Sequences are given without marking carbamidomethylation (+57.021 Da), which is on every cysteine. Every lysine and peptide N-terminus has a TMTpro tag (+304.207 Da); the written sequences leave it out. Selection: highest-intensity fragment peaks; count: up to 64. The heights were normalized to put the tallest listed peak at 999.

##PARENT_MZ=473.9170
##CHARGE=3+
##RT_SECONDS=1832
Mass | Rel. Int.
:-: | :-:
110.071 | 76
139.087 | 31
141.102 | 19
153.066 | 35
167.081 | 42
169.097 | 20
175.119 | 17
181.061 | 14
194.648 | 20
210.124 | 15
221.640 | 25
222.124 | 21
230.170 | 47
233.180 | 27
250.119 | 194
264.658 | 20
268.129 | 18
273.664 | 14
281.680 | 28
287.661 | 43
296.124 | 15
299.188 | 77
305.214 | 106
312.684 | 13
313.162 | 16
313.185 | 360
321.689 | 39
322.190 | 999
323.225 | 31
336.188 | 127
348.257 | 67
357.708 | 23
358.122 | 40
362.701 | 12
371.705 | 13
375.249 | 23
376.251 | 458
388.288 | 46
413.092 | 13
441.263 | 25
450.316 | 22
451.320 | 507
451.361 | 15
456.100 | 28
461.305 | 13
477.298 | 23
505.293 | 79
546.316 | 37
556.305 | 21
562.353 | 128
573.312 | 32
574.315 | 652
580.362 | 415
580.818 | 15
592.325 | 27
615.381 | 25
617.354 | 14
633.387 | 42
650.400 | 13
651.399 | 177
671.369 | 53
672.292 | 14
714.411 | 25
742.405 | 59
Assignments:
* 141.102 = int(PA-CO)
* 169.097 = int(PA)
* 281.680 = y2-H2O^2+
* 305.214 = intact tag
* 348.257 = a1
* 376.251 = b1
* 441.263 = precursor-H3PO4^3+
* 451.320 = y1
* 477.298 = a2
* 505.293 = b2
* 562.353 = y2-H2O
* 574.315 = b3-H3PO4
* 580.362 = y2
* 633.387 = y3-H2O
* 651.399 = y3
* 671.369 = b4-H3PO4
* 672.292 = b3
* 742.405 = b5-H3PO4
Assignment: AES[+79.9663]PAEK
Confidence: 99%
Modifications: phosphorylation on S3
Error: -0.8 ppm
Backbone bonds with an ion: 6 of 6
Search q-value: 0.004
Source protein: Apoptotic chromatin condensation inducer in the nucleus (ACIN1, Q9UKV3)
Protein positions: 488-494
Species: Homo sapiens
Measured neutral mass: 1418.729 Da

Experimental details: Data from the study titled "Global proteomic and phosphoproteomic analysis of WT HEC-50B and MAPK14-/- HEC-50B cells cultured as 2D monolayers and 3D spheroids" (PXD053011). The origin of the sample is Homo sapiens. Experimental condition: strain: HEC-50B; material: cells; time: 12 days culture; extract: phosphopeptides (Fe-NTA enrichment); mixed conditions: wild type and MAPK14 knockout, 2D monolayer and 3D spheroid; fraction: 1. Protein cleavage by trypsin. Tandem mass spectra were obtained on Orbitrap Exploris 480 by means of HCD fragmentation.